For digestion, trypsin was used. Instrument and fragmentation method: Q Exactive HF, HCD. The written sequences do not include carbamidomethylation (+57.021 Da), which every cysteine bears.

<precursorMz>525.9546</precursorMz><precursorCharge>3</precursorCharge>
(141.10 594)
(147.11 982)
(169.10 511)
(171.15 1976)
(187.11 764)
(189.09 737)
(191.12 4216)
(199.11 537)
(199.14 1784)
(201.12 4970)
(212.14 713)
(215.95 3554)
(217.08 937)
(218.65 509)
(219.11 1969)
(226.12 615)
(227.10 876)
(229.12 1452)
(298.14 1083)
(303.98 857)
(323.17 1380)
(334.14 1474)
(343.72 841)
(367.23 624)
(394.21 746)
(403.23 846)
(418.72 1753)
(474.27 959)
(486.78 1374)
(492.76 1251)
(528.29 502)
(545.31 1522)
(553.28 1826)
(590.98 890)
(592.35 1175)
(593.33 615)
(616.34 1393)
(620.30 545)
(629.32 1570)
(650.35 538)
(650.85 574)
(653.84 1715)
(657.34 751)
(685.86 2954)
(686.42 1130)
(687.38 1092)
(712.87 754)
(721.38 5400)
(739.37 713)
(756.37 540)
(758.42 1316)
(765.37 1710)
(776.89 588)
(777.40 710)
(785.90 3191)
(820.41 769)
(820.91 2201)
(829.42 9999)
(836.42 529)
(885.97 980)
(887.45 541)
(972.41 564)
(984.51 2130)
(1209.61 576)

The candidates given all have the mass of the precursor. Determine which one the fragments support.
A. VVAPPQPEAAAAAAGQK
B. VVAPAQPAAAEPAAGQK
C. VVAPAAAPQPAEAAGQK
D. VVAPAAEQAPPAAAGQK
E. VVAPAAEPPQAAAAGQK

A, that is, VVAPPQPEAAAAAAGQK. How many b and y ions does each candidate match? 15 for A, 7 for B, 7 for C, 8 for D and 9 for E.

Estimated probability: 99%
Peaks accounted for:
m/z 147.11: y1+
m/z 403.23: y4+
m/z 474.27: y5+
m/z 545.31: y6+
m/z 616.34: y7+
m/z 687.38: y8+
m/z 758.42: y9+
m/z 887.45: y10+
m/z 984.51: y11+
m/z 492.76: y11++
m/z 1209.61: y13+
m/z 653.84: y14++
m/z 199.14: b2+
m/z 367.23: b4+
m/z 592.35: b6+
m/z 171.15: a2+
m/z 298.14: internal PEA
m/z 323.17: internal PPQ
m/z 394.21: internal APPQ
m/z 620.30: internal PPQPEA